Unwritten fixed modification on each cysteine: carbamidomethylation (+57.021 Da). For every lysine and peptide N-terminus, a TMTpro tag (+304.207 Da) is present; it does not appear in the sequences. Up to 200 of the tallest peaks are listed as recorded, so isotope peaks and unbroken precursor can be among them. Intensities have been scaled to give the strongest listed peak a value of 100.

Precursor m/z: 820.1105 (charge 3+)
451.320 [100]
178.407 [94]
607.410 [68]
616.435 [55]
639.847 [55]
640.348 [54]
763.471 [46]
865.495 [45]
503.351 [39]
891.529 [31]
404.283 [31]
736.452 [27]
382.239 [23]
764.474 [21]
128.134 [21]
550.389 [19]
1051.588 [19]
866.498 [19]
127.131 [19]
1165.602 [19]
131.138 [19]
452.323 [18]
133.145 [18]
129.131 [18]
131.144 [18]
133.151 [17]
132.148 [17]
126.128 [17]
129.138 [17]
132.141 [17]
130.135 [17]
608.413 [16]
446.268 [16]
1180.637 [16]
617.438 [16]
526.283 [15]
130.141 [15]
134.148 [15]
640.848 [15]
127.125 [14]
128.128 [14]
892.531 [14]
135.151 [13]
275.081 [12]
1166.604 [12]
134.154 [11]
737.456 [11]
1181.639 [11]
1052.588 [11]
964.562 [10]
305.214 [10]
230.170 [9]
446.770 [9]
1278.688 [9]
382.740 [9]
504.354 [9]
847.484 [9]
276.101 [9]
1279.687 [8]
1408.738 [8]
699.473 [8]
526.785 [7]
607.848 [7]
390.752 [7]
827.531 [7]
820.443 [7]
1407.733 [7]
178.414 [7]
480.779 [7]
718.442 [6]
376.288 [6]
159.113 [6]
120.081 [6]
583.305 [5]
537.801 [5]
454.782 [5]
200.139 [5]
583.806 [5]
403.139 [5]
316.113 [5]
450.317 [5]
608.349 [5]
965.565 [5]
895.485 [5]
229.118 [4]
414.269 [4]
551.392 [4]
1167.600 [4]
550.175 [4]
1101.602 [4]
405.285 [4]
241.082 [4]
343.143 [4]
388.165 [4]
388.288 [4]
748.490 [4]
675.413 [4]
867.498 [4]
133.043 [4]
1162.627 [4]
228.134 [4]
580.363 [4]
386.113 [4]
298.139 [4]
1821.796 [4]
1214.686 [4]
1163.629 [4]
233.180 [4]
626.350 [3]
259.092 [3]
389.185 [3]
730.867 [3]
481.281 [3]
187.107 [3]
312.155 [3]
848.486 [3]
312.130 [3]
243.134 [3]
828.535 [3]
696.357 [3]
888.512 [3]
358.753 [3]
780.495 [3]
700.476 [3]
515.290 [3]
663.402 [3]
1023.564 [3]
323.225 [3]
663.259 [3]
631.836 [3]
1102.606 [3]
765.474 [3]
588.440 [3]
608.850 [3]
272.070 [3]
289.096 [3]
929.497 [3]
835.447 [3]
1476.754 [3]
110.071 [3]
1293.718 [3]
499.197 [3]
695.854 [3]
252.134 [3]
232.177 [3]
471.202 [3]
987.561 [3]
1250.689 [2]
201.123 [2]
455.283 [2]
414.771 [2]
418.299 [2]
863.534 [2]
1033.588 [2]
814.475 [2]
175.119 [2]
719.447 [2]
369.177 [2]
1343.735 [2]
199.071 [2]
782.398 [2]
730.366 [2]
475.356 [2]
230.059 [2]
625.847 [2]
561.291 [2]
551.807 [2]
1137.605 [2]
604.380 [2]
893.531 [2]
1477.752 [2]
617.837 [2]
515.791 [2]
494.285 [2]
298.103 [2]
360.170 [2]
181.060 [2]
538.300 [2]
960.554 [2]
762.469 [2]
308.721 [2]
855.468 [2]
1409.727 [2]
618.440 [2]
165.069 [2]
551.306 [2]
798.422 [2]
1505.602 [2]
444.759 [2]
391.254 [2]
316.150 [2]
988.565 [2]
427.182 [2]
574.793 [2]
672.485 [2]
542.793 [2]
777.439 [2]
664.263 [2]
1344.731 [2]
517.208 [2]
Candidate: VVLM[Oxidation]QCNIESVEEGVK - near certain, 99%
Error: -0.3 ppm
Intensity explained: 69%
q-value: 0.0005
Protein: Nuclear receptor-binding protein (NRBP1, Q9UHY1)
Position in protein: 444-459
Species: Homo sapiens
Neutral mass: 2457.310 Da
Stretches of unproven order: C6-N7
Interpreted peaks: 126.128 tag reporter, 127.125 tag reporter, 127.131 tag reporter, 128.128 tag reporter, 128.134 tag reporter, 129.131 tag reporter, 129.138 tag reporter, 130.135 tag reporter, 130.141 tag reporter, 131.138 tag reporter, 131.144 tag reporter, 132.141 tag reporter, 132.148 tag reporter, 133.043 immonium C(cam), 133.145 tag reporter, 133.151 tag reporter, 134.148 tag reporter, 134.154 tag reporter, 135.151 tag reporter, 159.113 internal-SV-CO, 187.107 internal-SV, 200.139 internal-NI-CO, 201.123 internal-VE-CO, 228.134 internal-NI, 229.118 internal-VE, 241.082 internal-EE-H2O, 243.134 internal-IE, 259.092 internal-EE, 275.081 internal-CN, 276.101 internal-M[Oxidation]Q, 289.096 internal-QC, 298.103 internal-EEG-H2O, 298.139 internal-ESV-H2O, 305.214 whole tag, 316.113 internal-EEG, 316.150 internal-ESV, 376.288 a1, 388.165 internal-CNI, 389.185 internal-LM[Oxidation]Q, 403.139 internal-QCN, 404.283 b1, 405.285 b1+i, 451.320 y1, 452.323 y1+i, 475.356 a2, 503.351 b2, 504.354 b2+i, 517.208 internal-CNIE, 550.175 internal-M[Oxidation]QCN, 550.389 y2, 551.392 y2+i, 588.440 a3, 607.410 y3, 608.413 y3+i, 616.435 b3, 617.438 b3+i, 618.440 b3+2i, 699.473 b4-CH4SO, 700.476 b4-CH4SO+i, 718.442 y4-H2O, 719.447 y4-H2O+i, 736.452 y4, 737.456 y4+i, 763.471 b4, 764.474 b4+i, 765.474 b4+2i, 827.531 b5-CH4SO, 828.535 b5-CH4SO+i, 847.484 y5-H2O, 848.486 y5-H2O+i, 863.534 a5, 865.495 y5, 866.498 y5+i, 867.498 y5+2i, 891.529 b5, 892.531 b5+i, 893.531 b5+2i, 964.562 y6, 965.565 y6+i, 987.561 b6-CH4SO, 988.565 b6-CH4SO+i, 1033.588 y7-H2O, 1051.588 y7, 1052.588 y7+i, 1101.602 b7-CH4SO, 1102.606 b7-CH4SO+i, 1137.605 a7, 1162.627 y8-H2O, 1163.629 y8-H2O+i, 1165.602 b7, 1166.604 b7+i, 1167.600 b7+2i, 1180.637 y8, 1181.639 y8+i, 1214.686 b8-CH4SO, 1250.689 a8, 1278.688 b8, 1279.687 b8+i, 1293.718 y9, 1343.735 b9-CH4SO, 1344.731 b9-CH4SO+i, 1407.733 b9, 1408.738 b9+i, 1476.754 b10-H2O, 1477.752 b10-H2O+i

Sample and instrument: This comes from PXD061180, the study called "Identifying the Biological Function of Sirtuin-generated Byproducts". The origin of the sample is Homo sapiens. Recorded for this sample: strain: HCT116; material: cell lysate; extract: soluble fraction after 48-58 °C heat gradient; multiplexed treatments: water control, O-acetyl-ADP-ribose, ADP-ribose, nicotinamide, NAD, AMP (1 mM each). Enzyme used for proteolysis: trypsin. The instrument was Orbitrap Fusion Lumos, and the fragmentation method was HCD.